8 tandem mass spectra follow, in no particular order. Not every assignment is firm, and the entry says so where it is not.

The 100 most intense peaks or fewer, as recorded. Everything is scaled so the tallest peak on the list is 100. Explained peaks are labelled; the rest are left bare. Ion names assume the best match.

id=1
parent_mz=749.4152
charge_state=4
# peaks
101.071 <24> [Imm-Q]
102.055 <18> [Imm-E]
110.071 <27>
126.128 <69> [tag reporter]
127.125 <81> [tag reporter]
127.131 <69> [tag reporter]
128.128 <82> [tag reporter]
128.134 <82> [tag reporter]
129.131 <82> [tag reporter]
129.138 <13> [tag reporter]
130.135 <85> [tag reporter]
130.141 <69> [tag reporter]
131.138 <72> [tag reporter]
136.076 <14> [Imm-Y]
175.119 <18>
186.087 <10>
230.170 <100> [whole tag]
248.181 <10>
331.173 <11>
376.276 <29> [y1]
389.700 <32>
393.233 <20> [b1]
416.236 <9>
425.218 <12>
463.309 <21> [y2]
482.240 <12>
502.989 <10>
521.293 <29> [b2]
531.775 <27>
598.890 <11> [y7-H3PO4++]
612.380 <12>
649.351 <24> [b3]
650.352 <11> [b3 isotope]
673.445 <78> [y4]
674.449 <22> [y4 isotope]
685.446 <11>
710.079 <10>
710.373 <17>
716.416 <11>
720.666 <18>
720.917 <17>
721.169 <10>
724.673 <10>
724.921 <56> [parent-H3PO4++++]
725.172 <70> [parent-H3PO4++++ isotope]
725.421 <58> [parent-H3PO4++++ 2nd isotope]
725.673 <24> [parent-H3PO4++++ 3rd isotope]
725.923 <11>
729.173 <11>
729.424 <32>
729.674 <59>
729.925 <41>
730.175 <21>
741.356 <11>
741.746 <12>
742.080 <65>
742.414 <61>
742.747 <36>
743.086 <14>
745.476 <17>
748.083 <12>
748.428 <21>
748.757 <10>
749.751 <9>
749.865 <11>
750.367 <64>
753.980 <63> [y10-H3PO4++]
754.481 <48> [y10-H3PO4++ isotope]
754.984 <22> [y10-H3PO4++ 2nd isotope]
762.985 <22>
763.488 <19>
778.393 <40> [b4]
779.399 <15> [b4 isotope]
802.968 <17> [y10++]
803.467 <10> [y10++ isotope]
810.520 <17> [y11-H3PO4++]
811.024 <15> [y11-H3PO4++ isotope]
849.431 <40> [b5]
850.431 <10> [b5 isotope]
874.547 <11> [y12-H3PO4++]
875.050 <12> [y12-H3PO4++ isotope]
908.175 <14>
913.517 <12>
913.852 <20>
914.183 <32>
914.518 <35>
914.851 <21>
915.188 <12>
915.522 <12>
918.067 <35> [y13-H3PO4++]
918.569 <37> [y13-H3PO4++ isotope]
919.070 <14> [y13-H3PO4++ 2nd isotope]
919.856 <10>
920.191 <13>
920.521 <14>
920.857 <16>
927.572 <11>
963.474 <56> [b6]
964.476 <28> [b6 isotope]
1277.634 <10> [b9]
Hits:
  [+229.1629]-YQQEANVSQLPGRPK[+229.1629]S[+79.9663]PLSK[+229.1629], very strong

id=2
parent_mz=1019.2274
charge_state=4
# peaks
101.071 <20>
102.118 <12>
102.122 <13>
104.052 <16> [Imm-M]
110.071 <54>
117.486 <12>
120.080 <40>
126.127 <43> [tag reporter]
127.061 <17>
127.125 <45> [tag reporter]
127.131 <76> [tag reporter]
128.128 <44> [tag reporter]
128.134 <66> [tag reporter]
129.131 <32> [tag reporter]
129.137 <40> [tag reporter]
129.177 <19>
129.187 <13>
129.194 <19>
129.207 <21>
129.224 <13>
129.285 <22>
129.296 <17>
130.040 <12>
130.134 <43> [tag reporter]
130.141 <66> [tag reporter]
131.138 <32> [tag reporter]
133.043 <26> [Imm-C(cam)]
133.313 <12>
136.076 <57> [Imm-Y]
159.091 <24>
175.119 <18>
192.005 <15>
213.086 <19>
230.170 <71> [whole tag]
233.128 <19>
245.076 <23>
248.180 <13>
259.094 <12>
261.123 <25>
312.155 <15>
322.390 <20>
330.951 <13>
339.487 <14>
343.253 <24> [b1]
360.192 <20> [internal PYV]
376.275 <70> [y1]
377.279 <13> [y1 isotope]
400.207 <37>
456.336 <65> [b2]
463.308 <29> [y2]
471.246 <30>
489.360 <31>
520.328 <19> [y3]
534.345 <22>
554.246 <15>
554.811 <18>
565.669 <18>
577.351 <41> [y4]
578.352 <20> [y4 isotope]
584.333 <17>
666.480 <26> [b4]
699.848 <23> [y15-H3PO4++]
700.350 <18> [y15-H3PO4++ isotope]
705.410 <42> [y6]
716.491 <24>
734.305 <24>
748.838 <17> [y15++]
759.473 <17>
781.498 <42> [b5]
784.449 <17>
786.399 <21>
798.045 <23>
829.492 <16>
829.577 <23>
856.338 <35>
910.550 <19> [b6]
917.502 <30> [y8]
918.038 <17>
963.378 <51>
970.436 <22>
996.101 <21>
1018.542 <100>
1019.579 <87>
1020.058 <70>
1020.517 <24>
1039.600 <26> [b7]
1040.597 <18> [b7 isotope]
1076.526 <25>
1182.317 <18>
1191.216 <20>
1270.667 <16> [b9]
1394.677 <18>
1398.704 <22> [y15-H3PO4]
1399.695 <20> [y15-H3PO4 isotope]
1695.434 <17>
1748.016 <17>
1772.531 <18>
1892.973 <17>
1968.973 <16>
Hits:
  [+229.1629]-LIPLDEEC[+57.0215]AMDETPYVETLEPGGSGGS[+79.9663]PDGAGGSK[+229.1629], moderate
  [+229.1629]-LIPLDEEC[+57.0215]AMDETPYVETLEPGGS[+79.9663]GGSPDGAGGSK[+229.1629], very weak

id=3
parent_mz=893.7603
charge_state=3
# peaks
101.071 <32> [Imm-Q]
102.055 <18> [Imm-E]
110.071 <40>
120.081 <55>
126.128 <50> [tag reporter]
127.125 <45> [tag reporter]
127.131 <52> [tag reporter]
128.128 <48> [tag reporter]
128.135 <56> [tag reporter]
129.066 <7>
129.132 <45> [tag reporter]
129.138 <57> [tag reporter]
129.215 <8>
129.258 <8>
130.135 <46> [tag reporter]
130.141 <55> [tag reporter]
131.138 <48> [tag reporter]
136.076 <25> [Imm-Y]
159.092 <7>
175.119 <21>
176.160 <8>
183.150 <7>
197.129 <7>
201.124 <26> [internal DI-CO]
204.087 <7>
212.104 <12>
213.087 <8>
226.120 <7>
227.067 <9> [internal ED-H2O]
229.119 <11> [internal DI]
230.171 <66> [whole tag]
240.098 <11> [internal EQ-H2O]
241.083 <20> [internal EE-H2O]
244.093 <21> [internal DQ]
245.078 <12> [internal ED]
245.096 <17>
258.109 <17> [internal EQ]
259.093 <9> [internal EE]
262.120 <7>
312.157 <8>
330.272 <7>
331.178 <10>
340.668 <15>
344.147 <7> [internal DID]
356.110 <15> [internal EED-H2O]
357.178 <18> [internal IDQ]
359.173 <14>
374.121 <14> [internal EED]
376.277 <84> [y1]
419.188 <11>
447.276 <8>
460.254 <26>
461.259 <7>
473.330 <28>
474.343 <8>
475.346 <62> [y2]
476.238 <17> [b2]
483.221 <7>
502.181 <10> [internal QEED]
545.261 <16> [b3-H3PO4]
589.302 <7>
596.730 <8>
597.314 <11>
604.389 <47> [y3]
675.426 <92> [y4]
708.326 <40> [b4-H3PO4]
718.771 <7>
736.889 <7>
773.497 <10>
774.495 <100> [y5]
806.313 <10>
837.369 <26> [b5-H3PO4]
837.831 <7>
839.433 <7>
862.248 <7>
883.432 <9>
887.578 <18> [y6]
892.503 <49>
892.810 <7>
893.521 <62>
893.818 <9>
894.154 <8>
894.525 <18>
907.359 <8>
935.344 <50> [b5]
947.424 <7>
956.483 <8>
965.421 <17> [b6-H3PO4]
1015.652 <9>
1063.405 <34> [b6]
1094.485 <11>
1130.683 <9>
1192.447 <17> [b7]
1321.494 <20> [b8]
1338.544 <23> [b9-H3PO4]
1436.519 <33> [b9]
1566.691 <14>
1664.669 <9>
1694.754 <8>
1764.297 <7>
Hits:
  [+229.1629]-MDS[+79.9663]YEQEEDIDQIVAEVK[+229.1629], very strong

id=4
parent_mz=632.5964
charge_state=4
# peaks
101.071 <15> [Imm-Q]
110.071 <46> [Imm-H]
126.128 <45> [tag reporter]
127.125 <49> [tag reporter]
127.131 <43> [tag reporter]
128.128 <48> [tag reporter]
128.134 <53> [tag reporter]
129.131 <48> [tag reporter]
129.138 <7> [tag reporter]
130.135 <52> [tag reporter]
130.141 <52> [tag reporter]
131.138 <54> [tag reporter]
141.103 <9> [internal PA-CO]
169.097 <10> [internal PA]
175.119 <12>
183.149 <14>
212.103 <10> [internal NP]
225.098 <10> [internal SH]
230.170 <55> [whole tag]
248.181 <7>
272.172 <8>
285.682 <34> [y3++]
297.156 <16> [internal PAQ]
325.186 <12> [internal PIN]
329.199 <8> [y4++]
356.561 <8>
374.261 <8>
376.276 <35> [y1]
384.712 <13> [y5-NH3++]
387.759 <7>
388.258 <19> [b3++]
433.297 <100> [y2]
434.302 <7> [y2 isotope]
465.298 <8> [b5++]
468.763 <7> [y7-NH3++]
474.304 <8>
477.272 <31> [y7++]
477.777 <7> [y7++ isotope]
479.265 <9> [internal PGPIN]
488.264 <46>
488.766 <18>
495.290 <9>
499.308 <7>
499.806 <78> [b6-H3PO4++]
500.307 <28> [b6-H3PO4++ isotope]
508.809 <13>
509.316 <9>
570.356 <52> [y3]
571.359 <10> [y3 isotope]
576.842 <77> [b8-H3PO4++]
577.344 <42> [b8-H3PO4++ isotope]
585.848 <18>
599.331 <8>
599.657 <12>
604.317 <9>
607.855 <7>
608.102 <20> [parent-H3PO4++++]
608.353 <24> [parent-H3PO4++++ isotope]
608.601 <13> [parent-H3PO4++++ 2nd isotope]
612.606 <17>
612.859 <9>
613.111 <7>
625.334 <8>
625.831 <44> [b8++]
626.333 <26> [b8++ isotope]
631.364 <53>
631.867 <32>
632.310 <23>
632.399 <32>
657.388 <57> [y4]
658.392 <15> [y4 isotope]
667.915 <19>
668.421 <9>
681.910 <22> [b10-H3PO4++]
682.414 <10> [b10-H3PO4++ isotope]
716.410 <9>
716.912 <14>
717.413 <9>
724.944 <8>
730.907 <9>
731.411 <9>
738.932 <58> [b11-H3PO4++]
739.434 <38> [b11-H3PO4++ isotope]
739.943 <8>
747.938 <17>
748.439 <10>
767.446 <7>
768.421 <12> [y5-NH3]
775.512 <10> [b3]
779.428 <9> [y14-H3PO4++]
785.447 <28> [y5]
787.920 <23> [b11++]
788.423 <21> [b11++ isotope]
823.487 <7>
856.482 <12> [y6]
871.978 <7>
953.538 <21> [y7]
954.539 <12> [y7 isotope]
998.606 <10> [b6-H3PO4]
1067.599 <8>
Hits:
  [+229.1629]-TSK[+229.1629]PGS[+79.9663]PGPINPAQSHGK[+229.1629], very strong

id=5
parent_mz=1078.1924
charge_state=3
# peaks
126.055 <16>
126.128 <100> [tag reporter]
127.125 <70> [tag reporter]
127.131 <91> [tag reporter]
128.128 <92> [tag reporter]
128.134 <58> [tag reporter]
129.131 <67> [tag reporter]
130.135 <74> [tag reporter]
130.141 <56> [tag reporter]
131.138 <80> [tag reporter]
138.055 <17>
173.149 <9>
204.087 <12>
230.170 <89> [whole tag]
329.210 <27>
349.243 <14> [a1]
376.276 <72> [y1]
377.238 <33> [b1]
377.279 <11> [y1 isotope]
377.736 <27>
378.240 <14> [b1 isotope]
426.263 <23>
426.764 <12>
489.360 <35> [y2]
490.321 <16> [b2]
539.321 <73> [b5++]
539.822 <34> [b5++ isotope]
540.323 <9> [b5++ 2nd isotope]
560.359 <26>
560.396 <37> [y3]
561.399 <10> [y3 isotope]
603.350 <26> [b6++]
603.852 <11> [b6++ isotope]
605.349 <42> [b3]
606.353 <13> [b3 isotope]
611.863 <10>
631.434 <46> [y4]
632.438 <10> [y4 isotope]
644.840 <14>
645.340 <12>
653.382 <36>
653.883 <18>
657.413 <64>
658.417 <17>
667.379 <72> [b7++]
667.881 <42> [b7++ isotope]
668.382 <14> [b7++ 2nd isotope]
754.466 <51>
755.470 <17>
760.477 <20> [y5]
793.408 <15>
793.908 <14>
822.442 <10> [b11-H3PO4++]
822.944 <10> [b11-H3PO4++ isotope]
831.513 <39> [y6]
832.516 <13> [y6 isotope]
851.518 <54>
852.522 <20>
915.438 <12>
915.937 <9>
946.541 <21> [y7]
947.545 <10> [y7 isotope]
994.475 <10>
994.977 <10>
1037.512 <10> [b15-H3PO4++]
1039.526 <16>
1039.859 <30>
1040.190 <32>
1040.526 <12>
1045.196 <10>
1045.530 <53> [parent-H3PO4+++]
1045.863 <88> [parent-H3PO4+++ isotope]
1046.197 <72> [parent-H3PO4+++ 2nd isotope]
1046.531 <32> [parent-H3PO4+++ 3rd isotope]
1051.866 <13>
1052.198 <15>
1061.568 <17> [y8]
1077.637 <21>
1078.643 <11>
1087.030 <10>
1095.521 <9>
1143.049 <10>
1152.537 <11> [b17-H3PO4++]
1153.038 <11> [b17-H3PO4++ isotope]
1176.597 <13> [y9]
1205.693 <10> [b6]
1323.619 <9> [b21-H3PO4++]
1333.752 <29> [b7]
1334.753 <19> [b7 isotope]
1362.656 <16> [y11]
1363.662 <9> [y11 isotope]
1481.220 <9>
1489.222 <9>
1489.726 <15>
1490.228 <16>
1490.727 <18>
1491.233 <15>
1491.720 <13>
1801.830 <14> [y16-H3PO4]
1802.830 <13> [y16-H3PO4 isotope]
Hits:
  [+229.1629]-FIDK[+229.1629]DQQPSGS[+79.9663]EGEDDDAEAALK[+229.1629], strong
  [+229.1629]-FIDK[+229.1629]DQQPS[+79.9663]GSEGEDDDAEAALK[+229.1629], very weak

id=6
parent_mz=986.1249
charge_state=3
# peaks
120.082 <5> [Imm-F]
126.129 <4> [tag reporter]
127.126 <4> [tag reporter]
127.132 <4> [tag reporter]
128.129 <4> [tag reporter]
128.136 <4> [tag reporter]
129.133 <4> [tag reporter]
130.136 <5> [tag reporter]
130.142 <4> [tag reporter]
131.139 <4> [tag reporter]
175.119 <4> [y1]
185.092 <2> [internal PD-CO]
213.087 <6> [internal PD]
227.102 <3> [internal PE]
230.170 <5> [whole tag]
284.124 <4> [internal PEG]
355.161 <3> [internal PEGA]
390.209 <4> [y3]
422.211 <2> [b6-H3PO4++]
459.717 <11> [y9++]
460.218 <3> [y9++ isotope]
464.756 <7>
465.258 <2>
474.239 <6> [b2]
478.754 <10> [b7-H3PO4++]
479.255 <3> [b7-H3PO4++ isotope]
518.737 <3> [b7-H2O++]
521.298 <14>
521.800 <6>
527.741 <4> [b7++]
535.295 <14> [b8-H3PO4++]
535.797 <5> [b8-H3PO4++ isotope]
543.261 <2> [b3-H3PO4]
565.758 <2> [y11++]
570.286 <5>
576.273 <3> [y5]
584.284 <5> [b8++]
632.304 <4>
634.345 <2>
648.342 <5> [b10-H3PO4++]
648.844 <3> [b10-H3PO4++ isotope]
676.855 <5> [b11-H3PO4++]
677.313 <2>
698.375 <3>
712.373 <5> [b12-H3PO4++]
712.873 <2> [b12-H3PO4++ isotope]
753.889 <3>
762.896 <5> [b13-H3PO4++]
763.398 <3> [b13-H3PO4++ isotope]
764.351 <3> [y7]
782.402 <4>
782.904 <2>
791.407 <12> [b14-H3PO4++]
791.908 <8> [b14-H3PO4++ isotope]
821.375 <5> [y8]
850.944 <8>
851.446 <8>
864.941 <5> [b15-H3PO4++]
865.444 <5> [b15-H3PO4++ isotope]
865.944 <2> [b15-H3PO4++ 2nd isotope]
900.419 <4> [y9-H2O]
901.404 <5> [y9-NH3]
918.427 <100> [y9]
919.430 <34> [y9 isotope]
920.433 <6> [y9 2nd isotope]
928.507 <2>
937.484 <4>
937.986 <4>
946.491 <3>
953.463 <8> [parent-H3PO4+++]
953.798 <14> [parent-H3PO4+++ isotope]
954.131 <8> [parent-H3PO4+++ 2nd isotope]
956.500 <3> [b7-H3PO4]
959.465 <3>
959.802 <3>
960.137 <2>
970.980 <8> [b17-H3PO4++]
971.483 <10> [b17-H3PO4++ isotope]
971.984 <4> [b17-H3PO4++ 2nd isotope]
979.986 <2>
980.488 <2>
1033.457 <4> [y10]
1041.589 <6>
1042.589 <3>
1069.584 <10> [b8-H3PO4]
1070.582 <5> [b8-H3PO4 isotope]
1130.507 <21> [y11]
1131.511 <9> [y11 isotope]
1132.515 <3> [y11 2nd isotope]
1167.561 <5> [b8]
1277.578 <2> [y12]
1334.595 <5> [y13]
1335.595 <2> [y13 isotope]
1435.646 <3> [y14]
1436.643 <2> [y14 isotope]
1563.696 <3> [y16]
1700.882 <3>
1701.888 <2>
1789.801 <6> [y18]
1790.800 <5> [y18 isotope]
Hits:
  [+229.1629]-EDS[+79.9663]RGSLIPEGATGFPDPGSTGENTR, strong
  [+229.1629]-EDSRGS[+79.9663]LIPEGATGFPDPGSTGENTR, very weak

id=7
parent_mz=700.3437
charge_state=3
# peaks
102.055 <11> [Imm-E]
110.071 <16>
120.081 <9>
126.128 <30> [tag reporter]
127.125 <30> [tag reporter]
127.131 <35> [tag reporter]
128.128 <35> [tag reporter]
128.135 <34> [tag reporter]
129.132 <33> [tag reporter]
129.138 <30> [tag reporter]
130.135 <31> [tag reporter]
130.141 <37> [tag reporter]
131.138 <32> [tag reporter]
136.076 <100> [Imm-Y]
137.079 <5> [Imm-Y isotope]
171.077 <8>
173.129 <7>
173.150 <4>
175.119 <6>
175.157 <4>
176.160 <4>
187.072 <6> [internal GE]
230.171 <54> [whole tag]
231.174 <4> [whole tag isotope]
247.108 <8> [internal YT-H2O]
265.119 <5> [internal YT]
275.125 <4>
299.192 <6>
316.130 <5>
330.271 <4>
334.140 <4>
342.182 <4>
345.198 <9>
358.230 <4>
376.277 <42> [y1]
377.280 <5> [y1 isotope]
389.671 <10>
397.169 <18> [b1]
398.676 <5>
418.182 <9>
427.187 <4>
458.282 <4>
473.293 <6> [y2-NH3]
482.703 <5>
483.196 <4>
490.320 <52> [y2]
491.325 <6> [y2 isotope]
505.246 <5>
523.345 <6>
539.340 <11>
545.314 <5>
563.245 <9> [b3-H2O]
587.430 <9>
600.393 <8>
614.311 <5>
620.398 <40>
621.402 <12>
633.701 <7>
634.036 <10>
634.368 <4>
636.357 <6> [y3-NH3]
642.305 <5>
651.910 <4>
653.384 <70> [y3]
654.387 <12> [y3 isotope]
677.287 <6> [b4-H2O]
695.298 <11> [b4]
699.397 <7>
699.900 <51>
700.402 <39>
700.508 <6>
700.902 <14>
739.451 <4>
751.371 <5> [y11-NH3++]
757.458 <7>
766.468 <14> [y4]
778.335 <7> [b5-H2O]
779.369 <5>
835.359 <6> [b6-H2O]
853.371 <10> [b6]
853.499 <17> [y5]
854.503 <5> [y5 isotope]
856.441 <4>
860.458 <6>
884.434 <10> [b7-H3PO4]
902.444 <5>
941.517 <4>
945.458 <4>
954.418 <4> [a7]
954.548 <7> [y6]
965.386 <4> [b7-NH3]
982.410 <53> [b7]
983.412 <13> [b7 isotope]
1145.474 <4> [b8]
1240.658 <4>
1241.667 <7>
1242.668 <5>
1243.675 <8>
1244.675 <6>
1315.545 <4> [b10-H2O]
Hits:
  [+229.1629]-S[+79.9663]PSNTGEYTSLYNK[+229.1629], very strong

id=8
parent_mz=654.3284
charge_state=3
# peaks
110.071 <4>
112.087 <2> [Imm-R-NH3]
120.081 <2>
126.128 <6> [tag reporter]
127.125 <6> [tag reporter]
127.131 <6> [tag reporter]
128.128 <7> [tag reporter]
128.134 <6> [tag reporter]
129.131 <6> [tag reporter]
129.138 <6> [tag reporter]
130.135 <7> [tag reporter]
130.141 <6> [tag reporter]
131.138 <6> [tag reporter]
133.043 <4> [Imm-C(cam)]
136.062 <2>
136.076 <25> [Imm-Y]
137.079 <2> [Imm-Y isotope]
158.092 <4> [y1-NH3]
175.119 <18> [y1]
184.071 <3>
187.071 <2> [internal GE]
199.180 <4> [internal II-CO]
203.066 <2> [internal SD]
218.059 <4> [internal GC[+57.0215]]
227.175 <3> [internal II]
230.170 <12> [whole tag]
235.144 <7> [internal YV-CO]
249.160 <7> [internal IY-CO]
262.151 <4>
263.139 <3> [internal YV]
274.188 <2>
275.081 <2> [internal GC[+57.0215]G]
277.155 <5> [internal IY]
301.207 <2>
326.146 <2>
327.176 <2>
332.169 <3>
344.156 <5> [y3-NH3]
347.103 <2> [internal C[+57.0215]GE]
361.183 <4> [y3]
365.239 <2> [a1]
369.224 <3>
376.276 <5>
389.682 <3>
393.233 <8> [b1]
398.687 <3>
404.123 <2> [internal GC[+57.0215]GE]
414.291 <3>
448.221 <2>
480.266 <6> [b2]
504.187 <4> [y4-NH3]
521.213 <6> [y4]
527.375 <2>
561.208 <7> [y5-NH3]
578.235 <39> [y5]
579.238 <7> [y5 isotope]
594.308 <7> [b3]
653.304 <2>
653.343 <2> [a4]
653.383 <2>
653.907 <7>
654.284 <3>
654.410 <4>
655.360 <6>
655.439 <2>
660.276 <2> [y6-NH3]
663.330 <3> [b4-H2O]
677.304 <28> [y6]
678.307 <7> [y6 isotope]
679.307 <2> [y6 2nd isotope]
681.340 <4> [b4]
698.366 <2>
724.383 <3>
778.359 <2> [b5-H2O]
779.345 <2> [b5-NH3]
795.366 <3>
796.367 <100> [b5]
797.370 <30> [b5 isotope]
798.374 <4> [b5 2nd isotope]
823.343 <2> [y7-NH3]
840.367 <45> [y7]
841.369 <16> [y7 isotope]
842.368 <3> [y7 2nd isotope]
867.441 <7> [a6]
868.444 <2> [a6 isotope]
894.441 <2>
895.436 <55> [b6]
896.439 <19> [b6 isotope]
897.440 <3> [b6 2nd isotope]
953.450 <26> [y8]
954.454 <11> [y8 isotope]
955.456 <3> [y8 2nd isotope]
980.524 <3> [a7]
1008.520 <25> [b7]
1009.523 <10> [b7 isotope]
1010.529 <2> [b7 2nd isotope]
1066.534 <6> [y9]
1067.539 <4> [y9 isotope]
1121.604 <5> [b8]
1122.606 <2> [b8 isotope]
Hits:
  [+229.1629]-YSNSDVIIYVGC[+57.0215]GER, very strong

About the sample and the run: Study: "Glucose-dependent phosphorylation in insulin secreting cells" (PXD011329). Species sampled: Rattus norvegicus. The digesting enzyme was trypsin. Source instrument: LTQ Orbitrap Elite.